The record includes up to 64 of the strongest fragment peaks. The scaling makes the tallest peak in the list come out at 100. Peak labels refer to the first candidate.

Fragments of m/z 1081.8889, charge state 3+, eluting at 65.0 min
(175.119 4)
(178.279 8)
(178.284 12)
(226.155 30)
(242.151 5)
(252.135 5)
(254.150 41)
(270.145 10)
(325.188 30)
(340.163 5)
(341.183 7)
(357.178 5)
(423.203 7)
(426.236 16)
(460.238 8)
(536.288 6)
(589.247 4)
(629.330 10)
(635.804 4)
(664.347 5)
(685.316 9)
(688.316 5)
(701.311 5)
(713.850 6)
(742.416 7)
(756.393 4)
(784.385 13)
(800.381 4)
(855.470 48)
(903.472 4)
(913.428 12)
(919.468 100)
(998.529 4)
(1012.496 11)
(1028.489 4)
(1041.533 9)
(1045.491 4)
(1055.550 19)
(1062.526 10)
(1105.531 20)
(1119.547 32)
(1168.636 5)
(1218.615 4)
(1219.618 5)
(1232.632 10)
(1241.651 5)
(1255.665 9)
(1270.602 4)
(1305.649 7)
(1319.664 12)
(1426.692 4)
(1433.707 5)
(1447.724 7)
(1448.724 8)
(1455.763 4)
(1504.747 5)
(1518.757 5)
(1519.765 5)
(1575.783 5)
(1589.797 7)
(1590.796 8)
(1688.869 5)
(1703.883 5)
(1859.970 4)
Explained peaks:
y1 +R	175.12
y3 +TM[+15.9949]	423.20
y4 +L	536.29
y5 +Q	664.35
y8 +PGT	919.47
y8++	460.24
y10 +GE	1105.53
y11 +I	1218.62
y12 +S	1305.65
y13 +Q	1433.71
y14 +A	1504.75
y15 +A	1575.78
y16 +I	1688.87
y8-CH4SO	855.47
y10-CH4SO	1041.53
y12-CH4SO	1241.65
VGEA internal	357.18
y11 M+1	1219.62
Top candidate: NLATGEKVEVGEAVGTIAAQSIGEPGTQLTM[+15.9949]R (confidence 90%)
PTMs: oxidation on M31; Molecular formula: C136H231N39O50S; Intensity explained: 37%; Stretches of unproven order: N1-T16, G23-E24, P25-T27, T30-M31

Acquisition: Recorded for this sample: organism: Bacillus subtilis; material: purified RNA polymerase complex; genotype: RNAP from helD and rpoE (delta) deletion strain; treatment: HelD added; extract: SEC-enriched crosslinked peptides; fraction: SEC fraction 5. The sample was digested using trypsin. Note that the instrument was Orbitrap Fusion Lumos.